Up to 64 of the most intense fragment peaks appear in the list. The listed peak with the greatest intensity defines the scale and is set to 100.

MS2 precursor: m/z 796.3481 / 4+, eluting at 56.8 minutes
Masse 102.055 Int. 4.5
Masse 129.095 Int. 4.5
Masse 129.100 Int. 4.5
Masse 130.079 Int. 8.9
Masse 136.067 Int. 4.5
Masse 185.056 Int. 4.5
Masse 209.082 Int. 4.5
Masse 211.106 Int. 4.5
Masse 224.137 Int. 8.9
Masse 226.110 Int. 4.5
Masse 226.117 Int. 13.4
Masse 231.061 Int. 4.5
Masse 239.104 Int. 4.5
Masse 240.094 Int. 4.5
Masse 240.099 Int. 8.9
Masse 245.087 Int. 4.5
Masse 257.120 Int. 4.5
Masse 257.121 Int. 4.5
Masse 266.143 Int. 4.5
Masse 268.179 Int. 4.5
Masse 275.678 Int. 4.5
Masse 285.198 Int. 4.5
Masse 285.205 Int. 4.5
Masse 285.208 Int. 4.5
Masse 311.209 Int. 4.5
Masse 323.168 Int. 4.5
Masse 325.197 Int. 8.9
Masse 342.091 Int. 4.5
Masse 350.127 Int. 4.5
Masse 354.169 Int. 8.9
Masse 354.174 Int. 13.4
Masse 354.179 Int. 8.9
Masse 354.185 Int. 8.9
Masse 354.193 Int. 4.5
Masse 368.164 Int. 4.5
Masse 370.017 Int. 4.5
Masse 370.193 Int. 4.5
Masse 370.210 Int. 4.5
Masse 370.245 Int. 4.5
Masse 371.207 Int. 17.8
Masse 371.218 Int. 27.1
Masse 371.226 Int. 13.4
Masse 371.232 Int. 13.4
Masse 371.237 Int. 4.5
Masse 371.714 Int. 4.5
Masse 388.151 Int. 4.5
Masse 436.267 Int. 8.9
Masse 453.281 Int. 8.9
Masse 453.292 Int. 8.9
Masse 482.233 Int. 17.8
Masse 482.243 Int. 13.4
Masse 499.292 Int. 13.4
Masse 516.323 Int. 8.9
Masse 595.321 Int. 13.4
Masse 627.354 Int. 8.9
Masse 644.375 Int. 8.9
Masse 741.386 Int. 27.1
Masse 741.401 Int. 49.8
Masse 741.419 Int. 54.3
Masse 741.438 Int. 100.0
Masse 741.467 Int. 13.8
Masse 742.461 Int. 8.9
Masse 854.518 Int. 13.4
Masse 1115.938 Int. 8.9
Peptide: KRPAPPAGS(ph)DDDDGDLS(ph)DDDELPQQQLK - 0.90
Modifications: phosphorylation on S9 and phosphorylation on S17 | Error: +15.9 ppm | Cleavages seen: 7 of 27 | Protein match: RRM domain-containing protein (CHLRE_16g659150v5, A0A2K3CTF1) | Observed mass: 3181.363 Da
Peak labels:
Masse 102.055 Int. 4.5 imm(E)
Masse 129.095 Int. 4.5 unknown
Masse 129.100 Int. 4.5 unknown
Masse 130.079 Int. 8.9 unknown
Masse 136.067 Int. 4.5 unknown
Masse 185.056 Int. 4.5 unknown
Masse 209.082 Int. 4.5 unknown
Masse 211.106 Int. 4.5 unknown
Masse 224.137 Int. 8.9 unknown
Masse 226.110 Int. 4.5 unknown
Masse 226.117 Int. 13.4 unknown
Masse 231.061 Int. 4.5 unknown
Masse 239.104 Int. 4.5 unknown
Masse 240.094 Int. 4.5 unknown
Masse 240.099 Int. 8.9 unknown
Masse 245.087 Int. 4.5 unknown
Masse 257.120 Int. 4.5 unknown
Masse 257.121 Int. 4.5 unknown
Masse 266.143 Int. 4.5 unknown
Masse 268.179 Int. 4.5 b2-NH3
Masse 275.678 Int. 4.5 b5^2
Masse 285.198 Int. 4.5 unknown
Masse 285.205 Int. 4.5 b2
Masse 285.208 Int. 4.5 unknown
Masse 311.209 Int. 4.5 unknown
Masse 323.168 Int. 4.5 unknown
Masse 325.197 Int. 8.9 internal-RPA
Masse 342.091 Int. 4.5 unknown
Masse 350.127 Int. 4.5 unknown
Masse 354.169 Int. 8.9 unknown
Masse 354.174 Int. 13.4 unknown
Masse 354.179 Int. 8.9 internal-PQQ
Masse 354.185 Int. 8.9 unknown
Masse 354.193 Int. 4.5 unknown
Masse 368.164 Int. 4.5 unknown
Masse 370.017 Int. 4.5 unknown
Masse 370.193 Int. 4.5 unknown
Masse 370.210 Int. 4.5 internal-QQL
Masse 370.245 Int. 4.5 y3-H2O
Masse 371.207 Int. 17.8 unknown
Masse 371.218 Int. 27.1 y6^2
Masse 371.226 Int. 13.4 y3-NH3
Masse 371.232 Int. 13.4 unknown
Masse 371.237 Int. 4.5 unknown
Masse 371.714 Int. 4.5 unknown
Masse 388.151 Int. 4.5 unknown
Masse 436.267 Int. 8.9 b4-NH3
Masse 453.281 Int. 8.9 unknown
Masse 453.292 Int. 8.9 b4
Masse 482.233 Int. 17.8 unknown
Masse 482.243 Int. 13.4 unknown
Masse 499.292 Int. 13.4 y4-NH3
Masse 516.323 Int. 8.9 y4
Masse 595.321 Int. 13.4 internal-PQQQL
Masse 627.354 Int. 8.9 y5-NH3
Masse 644.375 Int. 8.9 y5
Masse 741.386 Int. 27.1 unknown
Masse 741.401 Int. 49.8 unknown
Masse 741.419 Int. 54.3 y6
Masse 741.438 Int. 100.0 unknown
Masse 741.467 Int. 13.8 unknown
Masse 742.461 Int. 8.9 unknown
Masse 854.518 Int. 13.4 y7
Masse 1115.938 Int. 8.9 b21-H3PO4^2

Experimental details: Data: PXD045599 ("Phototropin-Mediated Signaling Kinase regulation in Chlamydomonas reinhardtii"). Sample origin: Chlamydomonas reinhardtii. Phosphoproteomics of Chlamydomonas reinhardtii wild type and phototropin mutant cells to find kinases in the phototropin signaling pathway. Cells were dark acclimated and then exposed to blue light. The sample was digested using trypsin. Which instrument? TripleTOF 5600.